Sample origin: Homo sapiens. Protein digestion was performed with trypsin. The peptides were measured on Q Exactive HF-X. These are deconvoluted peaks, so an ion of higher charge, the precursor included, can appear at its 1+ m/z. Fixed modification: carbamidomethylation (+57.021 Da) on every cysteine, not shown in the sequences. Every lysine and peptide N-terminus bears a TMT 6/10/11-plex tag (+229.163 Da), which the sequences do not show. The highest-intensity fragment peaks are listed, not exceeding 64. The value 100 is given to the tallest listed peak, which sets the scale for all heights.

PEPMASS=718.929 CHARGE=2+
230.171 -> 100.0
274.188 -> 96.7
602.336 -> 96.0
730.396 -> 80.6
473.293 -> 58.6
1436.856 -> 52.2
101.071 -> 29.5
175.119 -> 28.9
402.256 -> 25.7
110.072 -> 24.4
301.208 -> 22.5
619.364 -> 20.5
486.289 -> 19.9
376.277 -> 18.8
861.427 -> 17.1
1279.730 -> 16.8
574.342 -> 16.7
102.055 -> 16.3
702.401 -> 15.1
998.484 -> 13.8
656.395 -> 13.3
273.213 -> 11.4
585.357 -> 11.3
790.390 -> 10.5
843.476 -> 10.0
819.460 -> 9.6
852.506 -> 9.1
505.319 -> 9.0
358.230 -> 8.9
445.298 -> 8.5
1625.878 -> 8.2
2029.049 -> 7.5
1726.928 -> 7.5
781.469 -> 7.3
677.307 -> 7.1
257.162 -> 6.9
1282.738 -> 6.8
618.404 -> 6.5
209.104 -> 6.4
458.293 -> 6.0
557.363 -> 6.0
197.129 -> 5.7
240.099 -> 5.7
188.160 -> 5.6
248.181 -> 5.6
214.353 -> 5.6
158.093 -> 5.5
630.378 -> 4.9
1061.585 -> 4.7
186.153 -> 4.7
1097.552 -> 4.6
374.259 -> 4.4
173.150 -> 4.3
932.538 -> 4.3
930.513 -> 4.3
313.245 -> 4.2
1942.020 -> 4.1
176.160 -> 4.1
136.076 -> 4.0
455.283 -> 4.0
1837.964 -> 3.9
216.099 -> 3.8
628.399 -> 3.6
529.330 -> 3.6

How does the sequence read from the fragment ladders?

The precursor appears at m/z 718.929 with charge 2+; its neutral mass is 1435.843 Da.

With water plus a proton (19.018) as the starting point, the y ladder from the C-terminus reads:
y1 376.277: +357.259 = K(+229.16)
y2 505.319: +129.042 = E
y3 618.404: +113.085 = L/I
y4 781.469: +163.065 = Y
y5 852.506: +71.037 = A
From: last y ion; to: whole peptide (MH+); difference: 584.34 = a gap of unknown composition

The b series goes from the N-terminus, and its starting value is a proton (1.007):
b1 301.208: +300.201 = A with the terminal +229.16
b2 358.230: +57.022 = G
b3 486.289: +128.059 = Q
b4 585.357: +99.068 = V
b5 656.395: +71.038 = A
b6 819.460: +163.065 = Y
b7 932.538: +113.078 = L/I
b8 1061.585: +129.047 = E
Remaining mass between the last b ion and MH+ - H2O: 357.26 = K(+229.16)

With a calculated mass of 1435.844 Da, AGQVAYLEK is the matched peptide. Caveat: nothing in these steps tells L from I.

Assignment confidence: 0.99
Peaks accounted for: 101.07: Q immonium; 102.06: E immonium; 136.08: Y immonium; 230.17: intact tag; 273.21: a1; 301.21: b1; 358.23: b2; 376.28: y1; 458.29: a3; 486.29: b3; 505.32: y2; 557.36: a4; 585.36: b4; 618.40: y3; 628.40: a5; 656.40: b5; 781.47: y4; 819.46: b6; 852.51: y5; 932.54: b7; 1061.59: b8; 1436.86: p